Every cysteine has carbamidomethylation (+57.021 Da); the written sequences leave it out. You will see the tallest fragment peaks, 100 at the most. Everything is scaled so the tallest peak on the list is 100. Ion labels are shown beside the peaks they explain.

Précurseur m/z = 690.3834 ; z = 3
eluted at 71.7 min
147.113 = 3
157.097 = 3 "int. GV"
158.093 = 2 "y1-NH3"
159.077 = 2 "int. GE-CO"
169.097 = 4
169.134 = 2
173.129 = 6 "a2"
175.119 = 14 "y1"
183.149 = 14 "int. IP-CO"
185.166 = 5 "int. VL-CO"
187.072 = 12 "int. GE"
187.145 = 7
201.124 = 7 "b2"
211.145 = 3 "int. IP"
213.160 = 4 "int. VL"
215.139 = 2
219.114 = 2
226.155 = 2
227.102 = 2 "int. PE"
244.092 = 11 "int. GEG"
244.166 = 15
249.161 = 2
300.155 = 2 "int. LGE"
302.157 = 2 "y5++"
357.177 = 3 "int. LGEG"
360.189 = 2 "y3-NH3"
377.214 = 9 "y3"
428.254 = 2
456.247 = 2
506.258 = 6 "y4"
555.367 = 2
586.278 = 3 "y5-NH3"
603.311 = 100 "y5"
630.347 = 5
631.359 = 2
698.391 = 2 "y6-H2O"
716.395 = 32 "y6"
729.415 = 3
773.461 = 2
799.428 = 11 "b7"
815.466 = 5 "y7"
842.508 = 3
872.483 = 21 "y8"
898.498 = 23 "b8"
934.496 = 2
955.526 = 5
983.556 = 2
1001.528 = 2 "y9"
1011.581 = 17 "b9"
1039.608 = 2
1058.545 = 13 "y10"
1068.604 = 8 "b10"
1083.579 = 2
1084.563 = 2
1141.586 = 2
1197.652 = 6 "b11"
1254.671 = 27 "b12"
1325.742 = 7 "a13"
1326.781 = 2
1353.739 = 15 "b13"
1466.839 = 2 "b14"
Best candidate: LSDVRVEVLGEGVIPETTR
Confidence: 0.65
Other contenders: LSDVRVEVLGEGVLPETTR (0.25)
Neutral mass: 2068.128 Da

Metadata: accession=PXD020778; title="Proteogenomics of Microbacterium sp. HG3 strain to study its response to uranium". The sample originates from Microbacterium sp. The sample: strain: HG3. Proteins were proteolysed with trypsin. The instrument was Q Exactive HF.